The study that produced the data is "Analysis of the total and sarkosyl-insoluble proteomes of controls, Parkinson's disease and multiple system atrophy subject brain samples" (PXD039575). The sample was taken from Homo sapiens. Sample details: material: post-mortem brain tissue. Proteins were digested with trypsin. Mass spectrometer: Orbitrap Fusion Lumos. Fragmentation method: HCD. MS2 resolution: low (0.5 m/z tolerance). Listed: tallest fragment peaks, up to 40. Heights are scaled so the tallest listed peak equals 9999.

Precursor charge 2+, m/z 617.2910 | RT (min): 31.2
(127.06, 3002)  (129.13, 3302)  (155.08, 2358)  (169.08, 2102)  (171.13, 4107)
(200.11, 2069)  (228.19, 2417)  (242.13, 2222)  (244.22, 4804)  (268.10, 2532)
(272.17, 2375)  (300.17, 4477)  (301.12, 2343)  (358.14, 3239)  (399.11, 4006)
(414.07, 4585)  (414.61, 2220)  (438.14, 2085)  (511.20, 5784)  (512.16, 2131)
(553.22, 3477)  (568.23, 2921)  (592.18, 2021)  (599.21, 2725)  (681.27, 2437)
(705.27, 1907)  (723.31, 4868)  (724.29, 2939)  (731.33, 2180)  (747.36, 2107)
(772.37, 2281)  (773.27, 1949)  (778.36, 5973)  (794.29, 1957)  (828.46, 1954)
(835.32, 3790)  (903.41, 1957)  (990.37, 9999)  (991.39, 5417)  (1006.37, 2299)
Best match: EPQRGMGSM[Oxidation]PK
Confidence: tentative
Could also be: EPQRGM[Oxidation]GSMPK (tentative)
Taxon: Homo sapiens | Precursor neutral mass: 1232.567 Da
Fragment assignments, taking the likeliest candidate:
129.13 y(1)-H2O
244.22 y(2)
268.10 y(5)++
511.20 b(4)
512.16 b(4) isotope
553.22 y(10)++
568.23 b(5)
681.27 b(6)-H2O
705.27 y(7)-H2O
723.31 y(7)
724.29 y(7) isotope
990.37 b(9)
991.39 b(9) isotope